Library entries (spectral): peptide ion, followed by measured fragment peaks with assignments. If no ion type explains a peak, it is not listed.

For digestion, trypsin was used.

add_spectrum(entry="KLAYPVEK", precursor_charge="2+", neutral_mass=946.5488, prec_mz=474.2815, ms2=[
    (102.06,3,"immonium E"),
    (129.10,100,"y1-H2O"),
    (130.09,30,"y1-NH3"),
    (136.08,12,"immonium Y"),
    (147.11,43,"y1"),
    (225.16,3,"b2-NH3"),
    (242.19,3,"b2"),
    (258.14,22,"y2-H2O"),
    (276.15,17,"y2"),
    (326.17,15,"int. PVE"),
    (465.77,7,"precursor-NH3 2+"),
    (472.28,55,"y4"),
    (476.29,8,"b4"),
    (635.34,14,"y5"),
    (672.41,3,"b6"),
    (706.38,33,"y6"),
    (819.46,36,"y7")
])
Certainty: 85%

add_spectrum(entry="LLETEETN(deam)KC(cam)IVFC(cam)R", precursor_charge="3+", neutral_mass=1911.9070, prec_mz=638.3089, ms2=[
    (102.06,9,"immonium E"),
    (120.08,9,"immonium F"),
    (175.12,11,"y1"),
    (199.18,100,"a2"),
    (227.18,43,"b2"),
    (231.10,13,"int. ET"),
    (482.22,40,"y3"),
    (581.28,41,"y4"),
    (655.30,8,"y10-H2O 2+"),
    (664.31,8,"y10 2+"),
    (694.37,25,"y5"),
    (779.35,42,"y12 2+"),
    (834.87,28,"y13-H2O 2+"),
    (843.87,57,"y13 2+"),
    (854.40,47,"y6"),
    (900.41,10,"y14 2+"),
    (982.50,8,"y7"),
    (1198.57,25,"y9"),
    (1327.61,8,"y10")
])
Certainty: 95%